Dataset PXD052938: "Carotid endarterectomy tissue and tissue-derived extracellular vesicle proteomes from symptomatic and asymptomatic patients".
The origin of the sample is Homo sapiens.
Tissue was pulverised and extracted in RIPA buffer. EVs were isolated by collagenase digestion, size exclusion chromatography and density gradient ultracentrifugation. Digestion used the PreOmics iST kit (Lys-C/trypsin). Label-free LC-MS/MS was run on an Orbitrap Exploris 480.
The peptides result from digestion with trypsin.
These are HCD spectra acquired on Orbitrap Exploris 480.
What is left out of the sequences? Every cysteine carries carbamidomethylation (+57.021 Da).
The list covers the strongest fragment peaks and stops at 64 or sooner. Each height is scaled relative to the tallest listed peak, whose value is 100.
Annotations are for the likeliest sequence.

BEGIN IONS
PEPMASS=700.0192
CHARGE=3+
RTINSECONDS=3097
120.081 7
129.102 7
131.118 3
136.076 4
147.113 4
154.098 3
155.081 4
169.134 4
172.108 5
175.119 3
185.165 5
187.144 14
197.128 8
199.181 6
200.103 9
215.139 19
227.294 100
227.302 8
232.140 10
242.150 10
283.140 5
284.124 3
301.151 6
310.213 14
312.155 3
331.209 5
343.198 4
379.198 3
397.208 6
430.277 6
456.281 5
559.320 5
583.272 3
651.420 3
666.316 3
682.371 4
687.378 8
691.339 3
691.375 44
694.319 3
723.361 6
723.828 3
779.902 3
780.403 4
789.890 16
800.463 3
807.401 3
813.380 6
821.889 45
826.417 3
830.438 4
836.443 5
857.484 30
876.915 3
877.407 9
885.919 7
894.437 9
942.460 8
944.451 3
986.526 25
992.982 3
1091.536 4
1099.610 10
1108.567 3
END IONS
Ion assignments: 147.113 (y1), 694.319 (y6), 807.401 (y7), 894.437 (y8), 1108.567 (y10), 723.828 (y13++), 821.889 (y15++), 885.919 (y16++), 942.460 (y17++), 992.982 (y18++), 215.139 (b2), 456.281 (b4), 1091.536 (b10), 129.102 (y1-H2O), 830.438 (y8-CH4SO), 877.407 (y8-NH3), 789.890 (y15-CH4SO++), 813.380 (y15-NH3++), 876.915 (y16-H2O++), 197.128 (b2-H2O), 310.213 (b3-H2O), 187.144 (a2), 343.198 (TLQ internal)
Matches:
1. LTLQPVDNSTISLQM[Oxidation]GTNK and a sodium ion in place of a proton (+21.982 Da), position not fixed by the fragments [highly likely]
Protein: Calponin-3 (CNN3, Q15417); Species: Homo sapiens